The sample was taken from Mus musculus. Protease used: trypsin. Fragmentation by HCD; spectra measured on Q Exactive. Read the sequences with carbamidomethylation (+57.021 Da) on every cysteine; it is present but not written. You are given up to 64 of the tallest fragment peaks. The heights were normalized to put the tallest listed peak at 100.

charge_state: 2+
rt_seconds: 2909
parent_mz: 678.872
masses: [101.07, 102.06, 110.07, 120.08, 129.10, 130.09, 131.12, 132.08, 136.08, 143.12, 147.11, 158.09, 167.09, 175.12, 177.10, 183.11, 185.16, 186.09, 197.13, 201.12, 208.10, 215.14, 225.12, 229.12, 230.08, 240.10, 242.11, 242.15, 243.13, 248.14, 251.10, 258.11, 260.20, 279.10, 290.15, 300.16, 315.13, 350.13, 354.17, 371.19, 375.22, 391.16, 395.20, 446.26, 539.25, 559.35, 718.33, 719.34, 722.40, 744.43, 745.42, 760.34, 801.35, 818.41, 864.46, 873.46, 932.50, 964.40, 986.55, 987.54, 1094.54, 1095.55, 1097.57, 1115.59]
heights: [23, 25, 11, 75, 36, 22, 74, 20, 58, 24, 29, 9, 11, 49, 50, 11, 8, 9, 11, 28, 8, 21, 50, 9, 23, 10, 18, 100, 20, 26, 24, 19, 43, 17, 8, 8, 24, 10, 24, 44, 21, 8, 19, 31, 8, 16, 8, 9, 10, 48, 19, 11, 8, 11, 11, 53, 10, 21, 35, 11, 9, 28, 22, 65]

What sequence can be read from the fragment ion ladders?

The 2+ precursor at m/z 678.872 corresponds to a neutral mass of 1355.729 Da.

From the C-terminus, the y series, with water plus one proton (19.018) as its origin:
y1 147.11: +128.09 = K
y2 260.20: +113.09 = L/I
y3 375.22: +115.02 = D
y4 446.26: +71.04 = A
y5 559.35: +113.09 = L/I
y7 744.43: +185.08 = a mass that would fit A + N, or G + Q
y8 873.46: +129.03 = E
y9 986.55: +113.09 = L/I
y10 1115.59: +129.04 = E
From the final y ion to the full peptide (MH+): 241.15 = a mass that would fit L/I + Q

b ladder, read from the N-terminal end, beginning with a proton (1.007):
b2 242.15: +241.14 = a mass that would fit L/I + Q
b3 371.19: +129.04 = E

So far the sequence reads [gap 241.14]ELE[gap 185.08]LADLK, with masses in place of the unread parts. Leu and Ile weigh the same, so both are written L.

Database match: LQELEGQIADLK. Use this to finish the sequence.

LQ accounts for the 241.14 gap (calc. 241.143).
GQ accounts for the 185.08 gap (calc. 185.080).
The peptide's calculated mass is 1355.730 Da.

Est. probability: 0.99
Peaks accounted for: 242.15: b_2+ | 1115.59: y_10+ | 873.46: y_8+ | 225.12: b_2-NH3+ | 744.43: y_7+ | 371.19: b_3+ | 260.20: y_2+ | 129.10: y_1-H2O+ | 986.55: y_9+ | 446.26: y_4+ | 147.11: y_1+ | 102.06: immonium E | 315.13: int. EGQ | 354.17: b_3-NH3+ | 101.07: immonium Q | 130.09: y_1-NH3+ | 375.22: y_3+ | 559.35: y_5+ | 300.16: int. LEG